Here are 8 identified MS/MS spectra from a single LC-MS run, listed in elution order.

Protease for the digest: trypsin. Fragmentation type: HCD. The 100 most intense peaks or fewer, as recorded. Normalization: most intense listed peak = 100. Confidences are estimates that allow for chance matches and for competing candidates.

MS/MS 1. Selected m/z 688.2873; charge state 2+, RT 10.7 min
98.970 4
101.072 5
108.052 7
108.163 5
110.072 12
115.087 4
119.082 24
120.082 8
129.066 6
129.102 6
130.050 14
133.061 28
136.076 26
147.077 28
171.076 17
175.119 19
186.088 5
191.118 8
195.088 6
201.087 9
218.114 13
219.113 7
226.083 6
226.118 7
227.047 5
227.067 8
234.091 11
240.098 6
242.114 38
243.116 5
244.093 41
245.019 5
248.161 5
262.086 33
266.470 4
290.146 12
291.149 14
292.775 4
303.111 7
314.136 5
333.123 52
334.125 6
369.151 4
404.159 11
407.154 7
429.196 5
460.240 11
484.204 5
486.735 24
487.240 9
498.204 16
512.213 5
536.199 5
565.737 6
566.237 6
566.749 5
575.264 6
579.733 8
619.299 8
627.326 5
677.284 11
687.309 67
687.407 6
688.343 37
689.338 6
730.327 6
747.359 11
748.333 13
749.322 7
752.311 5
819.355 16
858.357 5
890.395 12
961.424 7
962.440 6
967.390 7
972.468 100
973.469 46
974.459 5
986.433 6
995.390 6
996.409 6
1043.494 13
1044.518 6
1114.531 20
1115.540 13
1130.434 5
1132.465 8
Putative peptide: DQYEQHGHYAQ, probability 0.99
PTMs: none | Theoretical neutral mass: 1374.5589 Da | Precursor error: +0.8 ppm | Explained intensity: 20% | Cleavages seen: 7 of 10
Peak assignments: 244.093 (b2); 147.077 (y1); 136.076 (imm. Y); 498.204 (b8^2); 130.050 (y1-NH3); 218.114 (y2); 110.072 (imm. H); 201.087 (y2-NH3); 227.067 (b2-NH3); 579.733 (b9^2); 1132.465 (y9); 407.154 (b3); 226.083 (b2-H2O); 575.264 (y5); 129.066 (y1-H2O); 995.390 (b8); 536.199 (b4); 101.072 (imm. Q); 566.749 (y9^2)

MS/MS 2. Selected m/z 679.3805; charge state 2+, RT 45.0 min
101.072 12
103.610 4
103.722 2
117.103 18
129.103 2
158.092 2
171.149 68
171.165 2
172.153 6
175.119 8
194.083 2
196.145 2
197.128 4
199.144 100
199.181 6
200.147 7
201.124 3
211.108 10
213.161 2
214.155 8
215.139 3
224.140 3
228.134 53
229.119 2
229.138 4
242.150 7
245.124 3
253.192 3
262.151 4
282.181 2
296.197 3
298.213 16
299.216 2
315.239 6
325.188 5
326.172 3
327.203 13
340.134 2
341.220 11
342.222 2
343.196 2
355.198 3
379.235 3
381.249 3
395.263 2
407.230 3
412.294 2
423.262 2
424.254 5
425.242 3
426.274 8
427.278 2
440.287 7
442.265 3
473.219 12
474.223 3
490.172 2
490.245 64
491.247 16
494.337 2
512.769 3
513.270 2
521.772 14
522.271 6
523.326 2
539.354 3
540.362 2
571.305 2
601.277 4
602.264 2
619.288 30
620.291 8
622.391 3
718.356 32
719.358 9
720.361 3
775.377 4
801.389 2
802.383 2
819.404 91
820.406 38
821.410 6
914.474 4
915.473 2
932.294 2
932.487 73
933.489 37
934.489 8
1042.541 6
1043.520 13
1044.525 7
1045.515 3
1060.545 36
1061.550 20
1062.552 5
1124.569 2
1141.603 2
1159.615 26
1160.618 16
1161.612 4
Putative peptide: VVVQLTVEPMSR, probability 0.99
PTMs: none | Theoretical neutral mass: 1356.7435 Da | Precursor error: +2.2 ppm | Explained intensity: 90% | Cleavages seen: 9 of 11
Peak assignments: 199.144 (b2); 819.404 (y7); 932.487 (y8); 171.149 (a2); 490.245 (y4); 228.134 (internal-VQ); 820.406 (y7 isotope); 933.489 (y8 isotope); 1060.545 (y9); 718.356 (y6); 619.288 (y5); 1159.615 (y10); 1061.550 (y9 isotope); 1160.618 (y10 isotope); 298.213 (b3); 491.247 (y4 isotope); 521.772 (y9-H2O^2); 327.203 (internal-VVQ); 1043.520 (y9-NH3); 473.219 (y4-NH3); 101.072 (imm. Q); 341.220 (internal-VQL); 211.108 (internal-VE-H2O); 719.358 (y6 isotope); 175.119 (y1); 426.274 (b4); 214.155 (internal-QL-CO); 934.489 (y8 2nd isotope); 620.291 (y5 isotope); 242.150 (internal-QL); 1044.525 (y9-NH3 isotope); 440.287 (internal-VVQL); 200.147 (b2 isotope); 522.271 (y9-H2O^2 isotope); 172.153 (a2 isotope); 1042.541 (y9-H2O); 821.410 (y7 2nd isotope); 325.188 (internal-QLT-H2O); 1062.552 (y9 2nd isotope); 229.138 (internal-VQ isotope); 197.128 (internal-LT-H2O); 262.151 (y2); 601.277 (y5-H2O); 914.474 (y8-H2O); 1161.612 (y10 2nd isotope); 201.124 (internal-TV); 245.124 (y2-NH3); 539.354 (b5); 326.172 (internal-VEP); 442.265 (internal-VQLT); 215.139 (internal-LT); 720.361 (y6 2nd isotope); 622.391 (b6-H2O); 474.223 (y4-NH3 isotope); 427.278 (b4 isotope); 540.362 (b5 isotope); 571.305 (y10-H2O^2); 299.216 (b3 isotope); 915.473 (y8-H2O isotope); 801.389 (y7-H2O); 229.119 (internal-VE); 602.264 (y5-NH3); 342.222 (internal-VQL isotope); 158.092 (y1-NH3); 343.196 (internal-QLT); 1141.603 (y10-H2O)

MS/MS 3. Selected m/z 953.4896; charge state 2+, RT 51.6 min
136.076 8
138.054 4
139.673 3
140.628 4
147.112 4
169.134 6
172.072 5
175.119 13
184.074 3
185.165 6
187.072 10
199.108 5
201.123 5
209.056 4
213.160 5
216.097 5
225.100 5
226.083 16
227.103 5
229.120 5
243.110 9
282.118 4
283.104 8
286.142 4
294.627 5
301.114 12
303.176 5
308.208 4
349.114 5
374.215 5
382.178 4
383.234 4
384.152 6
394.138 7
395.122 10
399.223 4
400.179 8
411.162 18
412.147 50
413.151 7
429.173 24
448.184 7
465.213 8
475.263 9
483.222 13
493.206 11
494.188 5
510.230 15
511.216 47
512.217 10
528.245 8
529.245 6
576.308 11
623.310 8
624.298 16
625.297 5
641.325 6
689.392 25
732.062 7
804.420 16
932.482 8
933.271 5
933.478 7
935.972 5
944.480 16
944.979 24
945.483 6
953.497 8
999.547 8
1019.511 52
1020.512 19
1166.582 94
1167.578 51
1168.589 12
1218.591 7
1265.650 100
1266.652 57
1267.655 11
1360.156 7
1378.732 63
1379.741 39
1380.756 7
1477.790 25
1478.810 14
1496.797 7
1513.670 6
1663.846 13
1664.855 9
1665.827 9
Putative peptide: QNGEVIVFSQDLTTAQR, probability 0.99
PTMs: none | Theoretical neutral mass: 1904.9592 Da | Precursor error: +2.9 ppm | Explained intensity: 80% | Cleavages seen: 14 of 16
Peak assignments: 1265.650 (y11); 1166.582 (y10); 1378.732 (y12); 1266.652 (y11 isotope); 1019.511 (y9); 1167.578 (y10 isotope); 412.147 (b4-NH3); 511.216 (b5-NH3); 1379.741 (y12 isotope); 689.392 (y6); 1477.790 (y13); 429.173 (b4); 944.979 (p-NH3^2); 1020.512 (y9 isotope); 411.162 (b4-H2O); 804.420 (y7); 624.298 (b6-NH3); 226.083 (b2-NH3); 944.480 (p-H2O^2); 510.230 (b5-H2O); 175.119 (y1); 301.114 (internal-NGE); 1168.589 (y10 2nd isotope); 1267.655 (y11 2nd isotope); 576.308 (y5); 187.072 (internal-GE); 512.217 (b5-NH3 isotope); 475.263 (y4); 243.110 (b2); 528.245 (b5); 283.104 (b3-NH3); 623.310 (b6-H2O); 932.482 (y8); 933.478 (y8 isotope); 413.151 (b4-NH3 isotope); 1380.756 (y12 2nd isotope); 945.483 (p-NH3^2 isotope); 185.165 (internal-VI-CO); 641.325 (b6); 529.245 (b5 isotope); 374.215 (y3); 172.072 (internal-NG); 201.123 (internal-EV-CO); 229.120 (internal-EV); 213.160 (internal-VI); 625.297 (b6-NH3 isotope); 303.176 (y2); 216.097 (internal-SQ); 225.100 (b2-H2O); 286.142 (internal-GEV); 399.223 (internal-GEVI); 282.118 (b3-H2O)

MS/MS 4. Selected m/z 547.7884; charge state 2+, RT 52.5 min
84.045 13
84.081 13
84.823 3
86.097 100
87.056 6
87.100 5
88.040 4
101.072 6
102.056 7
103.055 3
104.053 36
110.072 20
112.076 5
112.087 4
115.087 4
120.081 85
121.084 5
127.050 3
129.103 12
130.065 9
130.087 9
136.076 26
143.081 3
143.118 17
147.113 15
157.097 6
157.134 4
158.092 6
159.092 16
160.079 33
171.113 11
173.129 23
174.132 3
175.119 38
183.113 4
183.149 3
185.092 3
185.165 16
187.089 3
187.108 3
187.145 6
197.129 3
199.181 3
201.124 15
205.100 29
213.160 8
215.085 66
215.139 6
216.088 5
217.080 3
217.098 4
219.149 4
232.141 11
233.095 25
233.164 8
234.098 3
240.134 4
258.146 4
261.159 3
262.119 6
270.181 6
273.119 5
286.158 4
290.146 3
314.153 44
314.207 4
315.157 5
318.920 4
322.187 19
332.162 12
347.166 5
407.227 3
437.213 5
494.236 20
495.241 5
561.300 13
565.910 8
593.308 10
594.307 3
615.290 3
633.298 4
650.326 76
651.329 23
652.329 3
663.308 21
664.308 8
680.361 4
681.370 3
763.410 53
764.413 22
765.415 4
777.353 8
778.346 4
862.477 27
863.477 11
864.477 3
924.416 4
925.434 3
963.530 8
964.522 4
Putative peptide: MTVLGVGFDR, probability 0.99
PTMs: none | Theoretical neutral mass: 1093.5590 Da | Precursor error: +2.9 ppm | Explained intensity: 69% | Cleavages seen: 9 of 9
Peak assignments: 86.097 (imm. L/I); 120.081 (imm. F); 650.326 (y6); 215.085 (b2-H2O); 763.410 (y7); 314.153 (b3-H2O); 175.119 (y1); 104.053 (imm. M); 205.100 (a2); 862.477 (y8); 233.095 (b2); 651.329 (y6 isotope); 173.129 (internal-TV-CO); 764.413 (y7 isotope); 494.236 (y4); 143.118 (internal-LG-CO); 185.165 (internal-VL-CO); 201.124 (internal-TV); 332.162 (b3); 129.103 (internal-GV-CO); 171.113 (internal-LG); 863.477 (y8 isotope); 593.308 (y5); 963.530 (y9); 213.160 (internal-VL); 270.181 (internal-VLG); 158.092 (y1-NH3); 157.097 (internal-GV); 121.084 (imm. F isotope); 315.157 (b3-H2O isotope); 273.119 (y2-NH3); 216.088 (b2-H2O isotope); 437.213 (y3); 87.100 (imm. L/I isotope); 495.241 (y4 isotope); 88.040 (imm. D); 183.113 (internal-TV-H2O); 633.298 (y6-NH3); 314.207 (internal-TVL); 765.415 (y7 2nd isotope); 112.087 (imm. R-NH3); 234.098 (b2 isotope); 594.307 (y5 isotope); 864.477 (y8 2nd isotope); 174.132 (internal-TV-CO isotope); 652.329 (y6 2nd isotope); 290.146 (y2)

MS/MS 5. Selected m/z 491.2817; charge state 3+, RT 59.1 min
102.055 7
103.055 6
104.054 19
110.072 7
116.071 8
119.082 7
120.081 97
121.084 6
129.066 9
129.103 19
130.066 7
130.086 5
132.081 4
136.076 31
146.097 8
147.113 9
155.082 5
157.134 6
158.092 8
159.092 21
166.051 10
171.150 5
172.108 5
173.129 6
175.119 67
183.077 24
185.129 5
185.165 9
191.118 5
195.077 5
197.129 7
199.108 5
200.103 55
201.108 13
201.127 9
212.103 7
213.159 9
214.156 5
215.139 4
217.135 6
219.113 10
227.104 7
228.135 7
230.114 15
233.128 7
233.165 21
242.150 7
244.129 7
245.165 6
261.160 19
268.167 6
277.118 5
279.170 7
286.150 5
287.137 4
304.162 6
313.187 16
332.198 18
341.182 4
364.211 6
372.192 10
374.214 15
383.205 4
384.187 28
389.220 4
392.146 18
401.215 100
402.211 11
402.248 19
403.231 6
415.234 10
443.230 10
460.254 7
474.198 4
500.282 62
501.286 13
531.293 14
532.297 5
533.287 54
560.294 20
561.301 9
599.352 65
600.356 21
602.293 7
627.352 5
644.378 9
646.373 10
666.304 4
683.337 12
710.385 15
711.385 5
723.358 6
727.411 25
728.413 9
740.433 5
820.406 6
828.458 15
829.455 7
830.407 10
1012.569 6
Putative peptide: AQLFALTQVVPER, probability 0.99
PTMs: none | Theoretical neutral mass: 1470.8195 Da | Precursor error: +2.6 ppm | Explained intensity: 64% | Cleavages seen: 11 of 12
Peak assignments: 401.215 (y3); 120.081 (imm. F); 175.119 (y1); 599.352 (y5); 500.282 (y4); 200.103 (b2); 384.187 (y3-NH3); 727.411 (y6); 183.077 (b2-NH3); 600.356 (y5 isotope); 233.165 (internal-LF-CO); 261.160 (internal-LF); 332.198 (internal-LFA); 313.187 (b3); 828.458 (y7); 710.385 (y6-NH3); 230.114 (internal-TQ); 531.293 (b5); 201.108 (b2 isotope); 501.286 (y4 isotope); 219.113 (internal-FA); 443.230 (b4-NH3); 728.413 (y6 isotope); 644.378 (b6); 158.092 (y1-NH3); 242.150 (internal-QL); 228.135 (internal-QV); 197.129 (internal-VP); 227.104 (internal-PE); 212.103 (internal-TQ-H2O); 102.055 (imm. E); 460.254 (b4); 829.455 (y7 isotope); 304.162 (y2); 364.211 (y6^2); 121.084 (imm. F isotope); 157.134 (internal-AL-CO); 627.352 (b6-NH3); 191.118 (internal-FA-CO); 172.108 (a2); 711.385 (y6-NH3 isotope); 185.129 (internal-AL); 199.108 (internal-PE-CO); 286.150 (y2-H2O); 532.297 (b5 isotope); 214.156 (internal-QL-CO); 287.137 (y2-NH3); 215.139 (internal-LT); 383.205 (y3-H2O); 389.220 (internal-QLF)

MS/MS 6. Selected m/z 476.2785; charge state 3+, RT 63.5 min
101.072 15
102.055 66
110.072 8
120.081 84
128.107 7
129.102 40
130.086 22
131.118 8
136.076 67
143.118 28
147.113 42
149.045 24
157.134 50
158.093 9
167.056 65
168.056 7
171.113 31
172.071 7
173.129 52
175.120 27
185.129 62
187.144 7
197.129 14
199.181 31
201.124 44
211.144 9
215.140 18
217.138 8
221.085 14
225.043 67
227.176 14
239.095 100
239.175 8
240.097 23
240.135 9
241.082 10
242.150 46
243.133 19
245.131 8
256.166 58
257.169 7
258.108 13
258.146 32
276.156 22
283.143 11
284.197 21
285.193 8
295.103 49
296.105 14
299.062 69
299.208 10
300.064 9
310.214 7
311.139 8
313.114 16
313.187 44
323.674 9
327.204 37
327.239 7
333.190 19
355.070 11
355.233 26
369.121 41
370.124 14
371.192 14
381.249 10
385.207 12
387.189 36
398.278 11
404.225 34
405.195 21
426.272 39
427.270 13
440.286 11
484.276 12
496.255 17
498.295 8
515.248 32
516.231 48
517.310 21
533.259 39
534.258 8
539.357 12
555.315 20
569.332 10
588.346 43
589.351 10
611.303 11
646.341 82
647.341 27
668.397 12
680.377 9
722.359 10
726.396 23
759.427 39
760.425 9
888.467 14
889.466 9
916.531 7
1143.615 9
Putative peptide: VAIAALEILQEEK, probability 0.99
PTMs: none | Theoretical neutral mass: 1425.8079 Da | Precursor error: +4.0 ppm | Explained intensity: 38% | Cleavages seen: 11 of 12
Peak assignments: 646.341 (y5); 102.055 (imm. E); 256.166 (internal-AIA); 516.231 (y4-NH3); 147.113 (y1); 129.102 (y1-H2O); 426.272 (b5); 759.427 (y6); 533.259 (y4); 327.204 (internal-AIAA); 387.189 (y3-H2O); 515.248 (y4-H2O); 258.146 (y2-H2O); 171.113 (b2); 143.118 (a2); 647.341 (y5 isotope); 355.233 (b4); 130.086 (y1-NH3); 276.156 (y2); 284.197 (b3); 405.195 (y3); 101.072 (imm. Q); 371.192 (internal-LQE); 888.467 (y7); 539.357 (b6); 668.397 (b7); 484.276 (internal-EILQ); 385.207 (internal-AALE); 398.278 (a5); 760.425 (y6 isotope); 889.466 (y7 isotope); 323.674 (y5^2); 1143.615 (y10); 534.258 (y4 isotope); 257.169 (internal-AIA isotope); 327.239 (a4)

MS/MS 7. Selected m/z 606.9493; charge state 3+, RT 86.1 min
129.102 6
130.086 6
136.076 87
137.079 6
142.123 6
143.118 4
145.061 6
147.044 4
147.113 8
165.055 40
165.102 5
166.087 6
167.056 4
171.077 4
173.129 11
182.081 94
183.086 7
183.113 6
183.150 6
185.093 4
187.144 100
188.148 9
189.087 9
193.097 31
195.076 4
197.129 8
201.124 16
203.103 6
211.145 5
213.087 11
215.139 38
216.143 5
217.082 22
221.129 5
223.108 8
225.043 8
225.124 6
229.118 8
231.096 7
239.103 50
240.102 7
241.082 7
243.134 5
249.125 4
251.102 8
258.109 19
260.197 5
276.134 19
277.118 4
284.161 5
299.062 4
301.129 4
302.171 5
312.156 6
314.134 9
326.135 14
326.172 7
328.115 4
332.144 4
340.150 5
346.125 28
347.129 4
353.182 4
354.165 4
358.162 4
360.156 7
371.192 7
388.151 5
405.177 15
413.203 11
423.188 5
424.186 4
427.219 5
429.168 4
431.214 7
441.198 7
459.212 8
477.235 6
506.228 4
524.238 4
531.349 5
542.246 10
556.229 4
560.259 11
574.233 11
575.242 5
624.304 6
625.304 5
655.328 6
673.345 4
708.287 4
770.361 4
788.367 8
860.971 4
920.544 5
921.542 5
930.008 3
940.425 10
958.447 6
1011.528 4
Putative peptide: TISEELDSTFQELSGY, probability 0.99
PTMs: none | Theoretical neutral mass: 1817.8207 Da | Precursor error: +2.9 ppm | Explained intensity: 66% | Cleavages seen: 9 of 15
Peak assignments: 187.144 (a2); 182.081 (y1); 136.076 (imm. Y); 239.103 (y2); 215.139 (b2); 346.125 (internal-SEE); 217.082 (internal-SE); 258.109 (internal-QE); 276.134 (internal-FQ); 201.124 (internal-IS); 405.177 (internal-FQE); 326.135 (y3); 560.259 (b5); 413.203 (b4-H2O); 173.129 (internal-IS-CO); 542.246 (b5-H2O); 189.087 (internal-ST); 188.148 (a2 isotope); 788.367 (b7); 459.212 (internal-ISEE); 197.129 (b2-H2O); 229.118 (internal-LD); 371.192 (internal-QEL); 431.214 (b4); 183.086 (y1 isotope); 225.124 (internal-EL-H2O); 137.079 (imm. Y isotope); 145.061 (internal-SG); 655.328 (b6-H2O); 183.113 (internal-IS-H2O); 340.150 (internal-ELD-H2O); 302.171 (b3); 284.161 (b3-H2O); 243.134 (internal-EL); 216.143 (b2 isotope); 221.129 (internal-TF-CO); 249.125 (internal-TF); 328.115 (internal-SEE-H2O); 358.162 (internal-ELD); 347.129 (internal-SEE isotope); 770.361 (b7-H2O); 171.077 (internal-ST-H2O); 353.182 (internal-QEL-H2O); 673.345 (b6); 506.228 (internal-TFQE)

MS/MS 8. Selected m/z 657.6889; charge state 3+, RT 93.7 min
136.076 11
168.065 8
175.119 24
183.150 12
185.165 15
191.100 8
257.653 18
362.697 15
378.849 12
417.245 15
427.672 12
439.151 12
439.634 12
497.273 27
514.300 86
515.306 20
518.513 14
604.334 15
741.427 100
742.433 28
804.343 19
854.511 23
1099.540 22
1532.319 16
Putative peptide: FDFWHAVTLLGGIPLER, probability 0.90
PTMs: none | Theoretical neutral mass: 1970.0414 Da | Precursor error: +1.7 ppm | Explained intensity: 70% | Cleavages seen: 6 of 16
Peak assignments: 741.427 (y7); 514.300 (y4); 742.433 (y7 isotope); 497.273 (y4-NH3); 175.119 (y1); 854.511 (y8); 1099.540 (b9-H2O); 515.306 (y4 isotope); 804.343 (b6); 257.653 (y4^2); 417.245 (y3)